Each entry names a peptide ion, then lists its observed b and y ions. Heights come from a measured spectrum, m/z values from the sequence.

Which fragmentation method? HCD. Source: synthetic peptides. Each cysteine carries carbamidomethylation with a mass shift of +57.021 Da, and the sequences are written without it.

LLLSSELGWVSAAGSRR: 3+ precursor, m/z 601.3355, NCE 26
	(175.119,6) y1
	(227.175,336) b2
	(309.178,1) y6^2+
	(340.259,34) b3
	(352.694,3) y7^2+
	(402.228,3) y8^2+
	(427.292,12) b4
	(495.267,8) y9^2+
	(514.324,1) b5
	(523.778,53) y10^2+
	(546.311,1) y5
	(580.320,48) y11^2+
	(617.348,1) y6
	(643.366,4) b6
	(644.841,50) y12^2+
	(688.357,170) y13^2+
	(704.380,2) y7
	(731.873,559) y14^2+
	(756.450,1) b7
	(788.416,1000) y15^2+
	(803.448,2) y8
	(844.958,86) y16^2+

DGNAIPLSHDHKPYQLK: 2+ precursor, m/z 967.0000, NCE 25
	(260.197,24) y2
	(287.099,177) b3
	(358.136,742) b4
	(388.255,23) y3
	(471.220,279) b5
	(568.273,22) b6
	(626.825,23) y10^2+
	(648.372,353) y5
	(731.894,1000) y12^2+
	(768.389,21) b8
	(776.466,75) y6
	(788.436,80) y13^2+
	(823.954,59) y14^2+
	(837.405,89) b15^2+
	(880.976,20) y15^2+
	(893.947,202) b16^2+
	(905.448,26) b9
	(909.487,305) y16^2+
	(913.525,299) y7
	(1020.474,228) b10
	(1028.552,55) y8
	(1157.533,59) b11
	(1165.611,68) y9
	(1252.643,77) y10
	(1285.628,197) b12
	(1365.727,37) y11
	(1462.780,811) y12
	(1545.745,22) b14

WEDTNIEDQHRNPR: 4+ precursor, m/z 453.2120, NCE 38
	(175.119,171) y1
	(271.662,40) y4^2+
	(272.172,236) y2
	(316.129,112) b2
	(340.191,164) y5^2+
	(351.172,9) y8^3+
	(386.215,193) y3
	(404.220,924) y6^2+
	(431.156,71) b3
	(461.734,785) y7^2+
	(526.255,1000) y8^2+
	(532.204,39) b4
	(542.316,15) y4
	(582.797,258) y9^2+
	(639.819,78) y10^2+
	(646.247,27) b5
	(679.375,14) y5
	(690.342,37) y11^2+
	(759.331,14) b6

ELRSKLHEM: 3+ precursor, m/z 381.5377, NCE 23
	(150.058,300) y1
	(279.101,52) y2
	(416.160,43) y3
	(432.756,511) b7^2+
	(450.740,124) y7^2+
	(497.277,1000) b8^2+
	(507.282,146) y8^2+
	(529.244,102) y4

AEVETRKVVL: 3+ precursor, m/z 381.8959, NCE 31
	(132.102,1000) y1
	(201.087,588) b2
	(231.170,478) y2
	(358.245,184) y6^2+
	(422.766,148) y7^2+
	(472.300,530) y8^2+
	(536.822,105) y9^2+
	(715.482,541) y6
	(844.525,918) y7
	(943.594,52) y8